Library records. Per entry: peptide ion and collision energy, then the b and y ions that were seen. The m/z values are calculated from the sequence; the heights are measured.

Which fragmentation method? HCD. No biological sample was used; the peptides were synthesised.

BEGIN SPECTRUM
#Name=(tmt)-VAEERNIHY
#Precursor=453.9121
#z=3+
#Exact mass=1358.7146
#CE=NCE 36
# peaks
1041.589; 3 <b(7)>
1031.490; 4 <y(8)>
928.505; 3 <b(6)>
658.361; 8 <b(4)>
589.828; 9 <b(8)²⁺>
529.318; 26 <b(3)>
521.298; 18 <b(7)²⁺>
464.756; 100 <b(6)²⁺>
416.209; 2 <y(6)²⁺>
407.735; 41 <b(5)²⁺>
400.276; 12 <b(2)>
329.239; 12 <b(1)>
319.140; 9 <y(2)>
182.081; 13 <y(1)>
END SPECTRUM

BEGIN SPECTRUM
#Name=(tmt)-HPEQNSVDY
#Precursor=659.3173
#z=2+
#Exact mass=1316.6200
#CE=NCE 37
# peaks
1136.553; 2 <b(8)>
1021.526; 1 <b(7)>
922.458; 9 <b(6)>
835.426; 10 <b(5)>
721.383; 18 <b(4)>
593.324; 45 <b(3)>
568.780; 1 <b(8)²⁺>
464.282; 2 <b(2)>
461.733; 12 <b(6)²⁺>
418.217; 22 <b(5)²⁺>
367.229; 100 <b(1)>
361.195; 31 <b(4)²⁺>
297.108; 10 <y(2)>
182.081; 10 <y(1)>
END SPECTRUM

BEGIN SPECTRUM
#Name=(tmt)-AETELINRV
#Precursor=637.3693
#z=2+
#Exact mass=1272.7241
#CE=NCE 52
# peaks
886.508; 1 <b(6)>
844.489; 2 <y(7)>
773.424; 15 <b(5)>
660.340; 100 <b(4)>
614.398; 3 <y(5)>
531.298; 52 <b(3)>
501.314; 2 <y(4)>
487.269; 11 <y(8)²⁺>
430.250; 58 <b(2)>
388.230; 5 <y(3)>
301.207; 43 <b(1)>
274.187; 10 <y(2)>
118.086; 2 <y(1)>
END SPECTRUM

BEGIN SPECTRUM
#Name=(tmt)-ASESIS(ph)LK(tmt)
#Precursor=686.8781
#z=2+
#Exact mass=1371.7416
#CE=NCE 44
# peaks
717.398; 20 <b(5)>
604.314; 74 <b(4)>
517.282; 78 <b(3)>
489.360; 29 <y(2)>
388.239; 49 <b(2)>
376.276; 100 <y(1)>
301.207; 81 <b(1)>
END SPECTRUM

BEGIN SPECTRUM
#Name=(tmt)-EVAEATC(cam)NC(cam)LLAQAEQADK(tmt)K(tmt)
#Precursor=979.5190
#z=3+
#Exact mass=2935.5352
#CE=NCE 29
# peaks
1889.893; 4 <b(15)>
1760.851; 3 <b(14)>
1689.814; 5 <b(13)>
1673.000; 3 <y(11)>
1561.755; 13 <b(12)>
1559.916; 18 <y(10)>
1490.718; 20 <b(11)>
1446.832; 41 <y(9)>
1377.634; 25 <b(10)>
1375.795; 28 <y(8)>
1289.672; 15 <y(19)²⁺>
1281.141; 8 <b(19)²⁺>
1264.550; 24 <b(9)>
1247.736; 45 <y(7)>
1240.138; 13 <y(18)²⁺>
1204.619; 10 <y(17)²⁺>
1176.699; 30 <y(6)>
1140.098; 16 <y(16)²⁺>
1104.519; 31 <b(8)>
1054.056; 9 <y(14)²⁺>
1047.656; 21 <y(5)>
990.476; 19 <b(7)>
919.598; 24 <y(4)>
917.019; 9 <y(12)²⁺>
848.561; 17 <y(3)>
837.004; 7 <y(11)²⁺>
830.446; 38 <b(6)>
780.461; 15 <y(10)²⁺>
733.534; 40 <y(2)>
729.398; 42 <b(5)>
723.919; 27 <y(9)²⁺>
688.401; 15 <y(8)²⁺>
658.361; 46 <b(4)>
624.372; 15 <y(7)²⁺>
588.853; 11 <y(6)²⁺>
529.318; 22 <b(3)>
524.332; 17 <y(5)²⁺>
460.302; 6 <y(4)²⁺>
458.281; 25 <b(2)>
424.784; 5 <y(3)²⁺>
376.276; 21 <y(1)>
367.270; 100 <y(2)²⁺>
359.213; 31 <b(1)>
END SPECTRUM

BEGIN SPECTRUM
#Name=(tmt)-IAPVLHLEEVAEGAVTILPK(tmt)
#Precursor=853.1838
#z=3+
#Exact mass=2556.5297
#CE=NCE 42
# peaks
1027.671; 4 <y(8)>
899.613; 3 <y(6)>
860.556; 8 <b(6)>
800.544; 7 <y(5)>
794.451; 6 <b(13)²⁺>
765.940; 5 <b(12)²⁺>
723.497; 67 <b(5)>
701.419; 9 <b(11)²⁺>
699.497; 4 <y(4)>
665.900; 14 <b(10)²⁺>
616.366; 60 <b(9)²⁺>
610.413; 29 <b(4)>
586.413; 18 <y(3)>
551.845; 37 <b(8)²⁺>
511.344; 4 <b(3)>
487.323; 20 <b(7)²⁺>
473.328; 100 <y(2)>
430.781; 56 <b(6)²⁺>
414.291; 18 <b(2)>
376.276; 27 <y(1)>
343.254; 11 <b(1)>
END SPECTRUM

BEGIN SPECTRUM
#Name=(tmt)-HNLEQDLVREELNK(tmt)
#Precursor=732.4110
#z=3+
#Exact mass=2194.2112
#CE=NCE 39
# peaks
1229.741; 6 <y(8)>
1079.568; 8 <b(7)>
966.484; 51 <b(6)>
915.002; 28 <y(13)²⁺>
861.488; 28 <y(5)>
857.980; 14 <y(12)²⁺>
853.457; 5 <b(12)²⁺>
851.457; 10 <b(5)>
801.438; 12 <y(11)²⁺>
796.915; 8 <b(11)²⁺>
736.917; 22 <y(10)²⁺>
723.399; 37 <b(4)>
672.888; 4 <y(9)²⁺>
667.873; 9 <b(9)²⁺>
615.374; 100 <y(8)²⁺>
603.403; 37 <y(3)>
594.356; 30 <b(3)>
558.832; 4 <y(7)²⁺>
540.288; 9 <b(7)²⁺>
509.298; 9 <y(6)²⁺>
490.319; 44 <y(2)>
483.746; 89 <b(6)²⁺>
481.272; 49 <b(2)>
426.232; 13 <b(5)²⁺>
376.276; 77 <y(1)>
367.229; 57 <b(1)>
362.203; 16 <b(4)²⁺>
297.682; 9 <b(3)²⁺>
241.140; 10 <b(2)²⁺>
END SPECTRUM

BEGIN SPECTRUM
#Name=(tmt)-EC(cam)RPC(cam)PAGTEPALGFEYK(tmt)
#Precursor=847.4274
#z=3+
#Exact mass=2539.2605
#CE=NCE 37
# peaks
1555.719; 3 <b(12)>
1387.630; 9 <b(10)>
1157.539; 2 <b(8)>
1153.646; 17 <y(8)>
1091.535; 3 <y(17)²⁺>
1056.593; 6 <y(7)>
985.556; 13 <y(6)>
936.950; 3 <b(15)²⁺>
933.469; 2 <y(15)²⁺>
872.472; 38 <y(5)>
863.416; 11 <b(14)²⁺>
834.905; 7 <b(13)²⁺>
815.450; 100 <y(4)>
778.363; 23 <b(12)²⁺>
742.845; 21 <b(11)²⁺>
694.318; 32 <b(10)²⁺>
675.345; 4 <b(3)>
668.382; 21 <y(3)>
629.797; 9 <b(9)²⁺>
579.273; 4 <b(8)²⁺>
577.326; 5 <y(8)²⁺>
550.763; 2 <b(7)²⁺>
539.339; 29 <y(2)>
519.243; 2 <b(2)>
466.718; 3 <b(5)²⁺>
386.702; 2 <b(4)²⁺>
376.276; 51 <y(1)>
359.213; 12 <b(1)>
338.176; 3 <b(3)²⁺>
END SPECTRUM